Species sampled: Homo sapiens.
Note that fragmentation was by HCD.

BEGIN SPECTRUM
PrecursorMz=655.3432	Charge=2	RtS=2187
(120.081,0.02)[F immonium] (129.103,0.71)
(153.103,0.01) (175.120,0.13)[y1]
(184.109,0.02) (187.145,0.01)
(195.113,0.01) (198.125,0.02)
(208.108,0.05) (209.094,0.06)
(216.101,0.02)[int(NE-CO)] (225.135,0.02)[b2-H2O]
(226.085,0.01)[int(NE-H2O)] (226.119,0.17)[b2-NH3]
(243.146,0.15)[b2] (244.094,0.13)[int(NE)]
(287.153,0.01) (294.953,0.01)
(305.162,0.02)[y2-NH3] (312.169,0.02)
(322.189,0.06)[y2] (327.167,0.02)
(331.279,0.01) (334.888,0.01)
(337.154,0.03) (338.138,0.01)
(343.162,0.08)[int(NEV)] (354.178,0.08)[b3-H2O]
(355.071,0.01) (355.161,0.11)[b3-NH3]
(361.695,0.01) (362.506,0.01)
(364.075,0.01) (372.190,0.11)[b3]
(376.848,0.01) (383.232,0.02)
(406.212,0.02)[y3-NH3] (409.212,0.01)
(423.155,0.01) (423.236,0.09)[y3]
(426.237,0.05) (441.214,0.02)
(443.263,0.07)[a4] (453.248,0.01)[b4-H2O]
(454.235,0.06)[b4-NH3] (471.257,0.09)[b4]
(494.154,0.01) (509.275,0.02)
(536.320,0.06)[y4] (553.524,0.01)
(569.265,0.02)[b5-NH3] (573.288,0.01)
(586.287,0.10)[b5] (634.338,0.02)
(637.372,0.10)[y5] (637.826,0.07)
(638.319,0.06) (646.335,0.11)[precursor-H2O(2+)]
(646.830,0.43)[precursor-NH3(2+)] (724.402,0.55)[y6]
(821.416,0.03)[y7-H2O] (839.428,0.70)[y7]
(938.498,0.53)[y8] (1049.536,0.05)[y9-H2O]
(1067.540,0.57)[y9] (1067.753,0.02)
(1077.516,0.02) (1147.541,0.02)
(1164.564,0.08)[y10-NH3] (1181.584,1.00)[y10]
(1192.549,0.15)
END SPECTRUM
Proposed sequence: KNEVDSTLTFR
Confidence: 0.99
Other contenders: none close
Formula: C56H92N16O20
Precursor mass error: +3.4 ppm
Share of listed intensity explained: 78%
Residues whose order the peaks leave open: none